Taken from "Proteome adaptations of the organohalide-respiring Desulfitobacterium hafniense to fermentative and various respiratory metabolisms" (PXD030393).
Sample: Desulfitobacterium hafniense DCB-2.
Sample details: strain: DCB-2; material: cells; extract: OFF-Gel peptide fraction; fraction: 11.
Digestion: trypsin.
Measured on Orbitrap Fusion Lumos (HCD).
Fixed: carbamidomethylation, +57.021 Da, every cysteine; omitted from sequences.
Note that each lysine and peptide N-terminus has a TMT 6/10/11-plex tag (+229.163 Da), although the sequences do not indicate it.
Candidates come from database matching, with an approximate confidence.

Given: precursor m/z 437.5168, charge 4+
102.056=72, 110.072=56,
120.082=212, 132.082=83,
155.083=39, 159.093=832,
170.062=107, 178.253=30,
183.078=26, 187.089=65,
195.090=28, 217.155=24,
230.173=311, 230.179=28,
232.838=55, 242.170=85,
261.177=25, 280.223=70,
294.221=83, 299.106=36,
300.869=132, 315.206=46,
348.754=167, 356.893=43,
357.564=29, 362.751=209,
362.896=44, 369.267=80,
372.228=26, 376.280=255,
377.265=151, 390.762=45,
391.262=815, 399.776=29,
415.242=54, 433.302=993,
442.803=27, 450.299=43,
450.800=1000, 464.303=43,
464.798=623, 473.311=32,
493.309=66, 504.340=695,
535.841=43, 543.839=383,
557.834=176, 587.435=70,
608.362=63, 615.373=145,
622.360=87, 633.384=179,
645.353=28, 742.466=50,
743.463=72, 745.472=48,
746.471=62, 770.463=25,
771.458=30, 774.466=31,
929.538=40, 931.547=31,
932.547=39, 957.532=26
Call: KHGFWEAGK - 0.99
Mods: only the fixed ones; Molecular formula: C74[13C]12H130N17[15N]3O18; Share of listed intensity explained: 63%; Species: Desulfitobacterium hafniense
Matched peaks:
mz,ion
376.280,y(1)+
433.302,y(2)+
217.155,y(2)++
504.340,y(3)+
633.384,y(4)+
587.435,b(1)+
294.221,b(1)++
362.751,b(2)++
242.170,b(2)+++
391.262,b(3)++
261.177,b(3)+++
464.798,b(4)++
557.834,b(5)++
372.228,b(5)+++
622.360,b(6)++
415.242,b(6)+++
615.373,y(4)-H2O+
195.090,int HG
102.056,E immonium
110.072,H immonium
120.082,F immonium
159.093,W immonium
230.173,intact tag